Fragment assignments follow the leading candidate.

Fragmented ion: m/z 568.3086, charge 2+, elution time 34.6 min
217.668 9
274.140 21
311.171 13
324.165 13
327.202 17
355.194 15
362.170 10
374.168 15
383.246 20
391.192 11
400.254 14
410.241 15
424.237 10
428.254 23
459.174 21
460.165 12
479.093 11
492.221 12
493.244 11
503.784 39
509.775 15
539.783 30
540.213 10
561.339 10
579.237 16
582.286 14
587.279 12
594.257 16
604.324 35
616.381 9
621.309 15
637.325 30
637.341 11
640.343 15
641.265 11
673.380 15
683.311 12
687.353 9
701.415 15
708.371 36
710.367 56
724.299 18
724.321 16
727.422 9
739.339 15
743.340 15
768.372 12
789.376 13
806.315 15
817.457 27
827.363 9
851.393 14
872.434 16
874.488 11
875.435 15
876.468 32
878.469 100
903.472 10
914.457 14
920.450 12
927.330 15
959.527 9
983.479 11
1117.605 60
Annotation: 391.192 y3, 637.325 y5, 708.371 y6, 878.469 y8, 503.784 y9^2+, 428.254 b4, 374.168 y3-NH3, 410.241 b4-H2O, 727.422 b7-H2O, 400.254 a4, 362.170 int FVD
Interpretation: EKGLAFVDTR (confidence 99%)
Modifications: none; Chemical formula: C50H82N14O16; Error: -0.6 ppm; Intensity explained: 26%; Cleavages seen: 5 of 9; From protein: G-D-S-L family lipolytic protein (SAMN05444388_10812, A0A1M5R563); Location: 438-447; Neutral mass: 1134.603 Da

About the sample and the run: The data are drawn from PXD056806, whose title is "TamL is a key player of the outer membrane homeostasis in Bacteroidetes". Source organism: Flavobacterium johnsoniae. Outer membrane or OMV proteins digested by FASP with trypsin; nanoLC (C18 Aurora 25 cm, 60 min gradient) on timsTOF Pro with DDA-PASEF. Protease used: trypsin. Run on timsTOF Pro.